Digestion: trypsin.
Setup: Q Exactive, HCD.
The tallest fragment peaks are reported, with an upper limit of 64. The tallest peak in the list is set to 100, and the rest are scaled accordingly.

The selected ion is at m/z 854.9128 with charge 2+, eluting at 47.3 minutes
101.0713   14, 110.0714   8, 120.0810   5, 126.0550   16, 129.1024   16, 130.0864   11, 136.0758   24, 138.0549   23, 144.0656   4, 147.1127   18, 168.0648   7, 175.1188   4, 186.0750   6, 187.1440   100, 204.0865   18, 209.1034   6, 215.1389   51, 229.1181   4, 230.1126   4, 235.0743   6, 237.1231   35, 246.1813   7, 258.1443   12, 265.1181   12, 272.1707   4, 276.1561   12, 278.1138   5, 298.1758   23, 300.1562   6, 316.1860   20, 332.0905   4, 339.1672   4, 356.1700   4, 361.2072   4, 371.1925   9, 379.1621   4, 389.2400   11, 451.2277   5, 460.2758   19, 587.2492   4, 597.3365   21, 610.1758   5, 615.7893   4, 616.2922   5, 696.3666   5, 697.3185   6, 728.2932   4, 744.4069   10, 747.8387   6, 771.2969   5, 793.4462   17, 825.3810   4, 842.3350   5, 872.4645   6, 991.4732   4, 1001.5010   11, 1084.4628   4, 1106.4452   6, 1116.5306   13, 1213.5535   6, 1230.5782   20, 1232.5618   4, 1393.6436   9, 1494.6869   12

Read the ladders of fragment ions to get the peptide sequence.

The neutral mass calculated from the precursor m/z 854.9128 and charge 2+ is 1707.811 Da.

y ions in order from the C-terminus, measured from water plus a proton (19.018):
y1 147.1127: +128.0949 = K
y2 276.1561: +129.0434 = E
y3 389.2400: +113.0839 = L/I
y4 460.2758: +71.0358 = A
y5 597.3365: +137.0607 = H
y6 744.4069: +147.0704 = F
y7 872.4645: +128.0576 = Q
y8 1001.5010: +129.0365 = E
y9 1116.5306: +115.0296 = D
y10 1230.5782: +114.0476 = N
y11 1393.6436: +163.0654 = Y
y12 1494.6869: +101.0433 = T
End of the y ladder to MH+: 214.13 = maybe L/I + T; order not shown

Beginning at a proton (1.007), read the b ions from the N-terminus:
b2 215.1389: +214.1316 = maybe L/I + T; order not shown
b3 316.1860: +101.0471 = T

What the steps support is (214.1316 Da)TYNDEQFHALEK; they leave the rest open. Read L as L or I.

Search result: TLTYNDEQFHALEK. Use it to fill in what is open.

TL accounts for the 214.1316 gap (calc. 214.132).
The whole peptide comes to 1707.810 Da, against 1707.811 measured.

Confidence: very high, 99%
Assignments:
147.1127  y1+
276.1561  y2+
389.2400  y3+
460.2758  y4+
597.3365  y5+
744.4069  y6+
872.4645  y7+
1001.5010  y8+
1116.5306  y9+
1230.5782  y10+
615.7893  y10++
1393.6436  y11+
697.3185  y11++
1494.6869  y12+
747.8387  y12++
215.1389  b2+
316.1860  b3+
129.1024  y1-H2O+
130.0864  y1-NH3+
258.1443  y2-H2O+
1213.5535  y10-NH3+
298.1758  b3-H2O+
187.1440  a2+
209.1034  int. HA
237.1231  int. TY-CO
265.1181  int. TY
278.1138  int. YN
356.1700  int. FHA
379.1621  int. TYN
451.2277  int. HALE
101.0713  imm Q
110.0714  imm H
120.0810  imm F
136.0758  imm Y
616.2922  y10++ 13C